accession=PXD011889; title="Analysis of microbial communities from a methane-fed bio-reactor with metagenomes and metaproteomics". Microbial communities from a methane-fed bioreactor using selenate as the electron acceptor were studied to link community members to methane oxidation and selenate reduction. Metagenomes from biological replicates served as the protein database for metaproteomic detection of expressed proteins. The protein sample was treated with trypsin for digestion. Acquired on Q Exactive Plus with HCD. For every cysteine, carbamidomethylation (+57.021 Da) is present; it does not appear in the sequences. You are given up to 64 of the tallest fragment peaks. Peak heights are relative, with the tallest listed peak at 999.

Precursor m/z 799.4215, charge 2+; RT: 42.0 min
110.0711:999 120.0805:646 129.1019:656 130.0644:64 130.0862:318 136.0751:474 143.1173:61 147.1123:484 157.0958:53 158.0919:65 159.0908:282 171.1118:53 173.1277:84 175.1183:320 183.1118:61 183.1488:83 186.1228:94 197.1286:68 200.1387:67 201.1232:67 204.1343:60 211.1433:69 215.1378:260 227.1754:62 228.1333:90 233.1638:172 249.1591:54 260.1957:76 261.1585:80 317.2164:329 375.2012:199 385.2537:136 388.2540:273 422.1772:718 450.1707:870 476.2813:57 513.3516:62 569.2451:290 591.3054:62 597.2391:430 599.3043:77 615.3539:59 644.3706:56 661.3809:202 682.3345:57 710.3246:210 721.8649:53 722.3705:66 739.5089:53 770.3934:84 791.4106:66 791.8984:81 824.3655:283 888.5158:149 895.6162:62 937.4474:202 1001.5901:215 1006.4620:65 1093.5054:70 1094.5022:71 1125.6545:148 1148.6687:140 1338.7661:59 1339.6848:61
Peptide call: [Gln->pyro-Glu]-QGSGHFINISSVAGIK, probability 99%
Theoretical neutral mass: 1596.8260 Da | Precursor error: +1.5 ppm | Intensity explained: 72% | Backbone bonds with an ion: 9 of 15 | Protein match: SDR family oxidoreductase (EHO51_02825, A0A3G8M372) | Location: 133-148 | Order not shown by the fragments: Q1-H5, S10-V12
Assignments: 110.0711: imm H; 120.0805: imm F; 129.1019: y(1)-H2O; 130.0862: y(1)-NH3; 143.1173: internal VA-CO; 147.1123: y(1); 171.1118: internal VA; 173.1277: internal IS-CO; 183.1118: internal IS-H2O; 200.1387: internal IN-CO; 201.1232: internal IS; 228.1333: internal IN; 233.1638: internal FI-CO; 260.1957: y(2); 261.1585: internal FI; 317.2164: y(3); 375.2012: internal FIN; 388.2540: y(4); 422.1772: a(5); 450.1707: b(5); 569.2451: a(6); 597.2391: b(6); 661.3809: y(7); 710.3246: b(7); 824.3655: b(8); 888.5158: y(9); 937.4474: b(9); 1001.5901: y(10); 1006.4620: b(10)-H2O; 1093.5054: b(11)-H2O; 1094.5022: b(11)-H2O M+1; 1148.6687: y(11)